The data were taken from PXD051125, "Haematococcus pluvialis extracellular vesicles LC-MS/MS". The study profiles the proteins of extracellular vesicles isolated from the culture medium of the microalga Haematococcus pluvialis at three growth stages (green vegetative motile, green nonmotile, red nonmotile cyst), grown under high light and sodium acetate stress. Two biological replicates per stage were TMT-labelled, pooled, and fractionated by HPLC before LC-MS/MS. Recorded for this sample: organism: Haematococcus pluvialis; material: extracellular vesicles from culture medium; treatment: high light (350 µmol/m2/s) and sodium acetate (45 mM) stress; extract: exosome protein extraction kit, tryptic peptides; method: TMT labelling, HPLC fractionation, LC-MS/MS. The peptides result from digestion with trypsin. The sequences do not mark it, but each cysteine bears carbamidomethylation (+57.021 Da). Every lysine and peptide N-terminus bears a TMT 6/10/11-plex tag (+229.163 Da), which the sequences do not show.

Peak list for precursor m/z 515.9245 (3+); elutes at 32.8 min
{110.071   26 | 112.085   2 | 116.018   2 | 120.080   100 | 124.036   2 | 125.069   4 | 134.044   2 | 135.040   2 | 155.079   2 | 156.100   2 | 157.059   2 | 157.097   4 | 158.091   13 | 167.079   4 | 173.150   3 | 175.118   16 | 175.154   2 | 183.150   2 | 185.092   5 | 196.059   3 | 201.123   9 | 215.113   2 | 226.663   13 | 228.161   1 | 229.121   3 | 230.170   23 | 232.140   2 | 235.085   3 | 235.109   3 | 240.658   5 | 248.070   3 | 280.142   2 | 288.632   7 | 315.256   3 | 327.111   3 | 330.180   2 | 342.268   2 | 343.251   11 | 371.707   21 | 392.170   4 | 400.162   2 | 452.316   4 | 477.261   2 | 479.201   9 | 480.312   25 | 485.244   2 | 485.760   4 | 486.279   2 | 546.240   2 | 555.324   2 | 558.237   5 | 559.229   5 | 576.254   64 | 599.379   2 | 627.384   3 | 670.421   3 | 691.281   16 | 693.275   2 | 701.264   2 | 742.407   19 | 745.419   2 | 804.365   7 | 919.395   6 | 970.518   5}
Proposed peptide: IHFDIDPSCGR (near certain)
Formula: C64[13C]4H105N18[15N]O20S | Theoretical neutral mass: 1544.7609 Da | Precursor error: -5.9 ppm | Bonds covered: 10 of 10 | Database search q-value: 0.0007 | Residues the ladder does not order: none
Identified fragments: immonium H at 110.071, immonium F at 120.080, int(PS-CO) at 157.097, y1-NH3 at 158.091, int(PS-H2O) at 167.079, y1 at 175.118, int(PS) at 185.092, y2-NH3 at 215.113, whole tag at 230.170, y2 at 232.140, b2 2+ at 240.658, int(SC) at 248.070, y5 2+ at 288.632, a1 at 315.256, b1 at 343.251, b4 2+ at 371.707, y3 at 392.170, int(HFD) at 400.162, a2 at 452.316, y4 at 479.201, b2 at 480.312, b6 2+ at 485.760, y5-NH3 at 559.229, y5 at 576.254, a3 at 599.379, b3 at 627.384, y6 at 691.281, b4 at 742.407, y7 at 804.365, y8 at 919.395, b6 at 970.518